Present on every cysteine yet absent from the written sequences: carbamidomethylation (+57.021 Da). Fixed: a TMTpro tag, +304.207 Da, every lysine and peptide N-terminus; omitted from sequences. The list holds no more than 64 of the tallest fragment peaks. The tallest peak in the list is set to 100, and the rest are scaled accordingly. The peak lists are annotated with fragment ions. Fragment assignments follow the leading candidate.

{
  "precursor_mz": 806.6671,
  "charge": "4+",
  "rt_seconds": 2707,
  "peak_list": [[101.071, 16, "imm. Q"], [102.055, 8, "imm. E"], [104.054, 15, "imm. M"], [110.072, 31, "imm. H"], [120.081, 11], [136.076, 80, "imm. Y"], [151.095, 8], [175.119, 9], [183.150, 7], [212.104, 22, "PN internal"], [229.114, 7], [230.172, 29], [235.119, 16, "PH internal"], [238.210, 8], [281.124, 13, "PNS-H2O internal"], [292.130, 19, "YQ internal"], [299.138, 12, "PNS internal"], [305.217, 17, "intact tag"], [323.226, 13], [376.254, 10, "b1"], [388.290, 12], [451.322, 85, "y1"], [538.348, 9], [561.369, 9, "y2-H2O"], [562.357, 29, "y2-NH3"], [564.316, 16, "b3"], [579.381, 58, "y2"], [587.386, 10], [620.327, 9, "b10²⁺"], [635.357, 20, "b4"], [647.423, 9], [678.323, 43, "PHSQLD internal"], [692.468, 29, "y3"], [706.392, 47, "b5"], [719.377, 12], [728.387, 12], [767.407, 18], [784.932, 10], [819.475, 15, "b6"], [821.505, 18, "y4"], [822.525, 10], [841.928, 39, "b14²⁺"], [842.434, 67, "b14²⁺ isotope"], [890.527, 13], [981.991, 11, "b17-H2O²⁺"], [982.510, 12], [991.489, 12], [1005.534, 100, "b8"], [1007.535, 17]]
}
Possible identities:
- AGMAAIADPHSQLDPNSMYQELQK: confident
Modifications: only the fixed ones
Formula: C127[13C]14H225N33[15N]4O44S2
Error: +2.9 ppm
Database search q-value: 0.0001
Stretches of unproven order: G2-M3, A7-D8, P9-H10, S11-D14, P15-Q20

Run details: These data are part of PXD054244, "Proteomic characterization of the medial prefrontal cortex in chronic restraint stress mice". This one is from Mus musculus. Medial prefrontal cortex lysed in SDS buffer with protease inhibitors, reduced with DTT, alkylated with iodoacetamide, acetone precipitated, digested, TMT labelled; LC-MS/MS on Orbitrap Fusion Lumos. Experimental condition: material: medial prefrontal cortex. Proteins were cut into peptides with trypsin. Spectra were acquired on Orbitrap Fusion Lumos.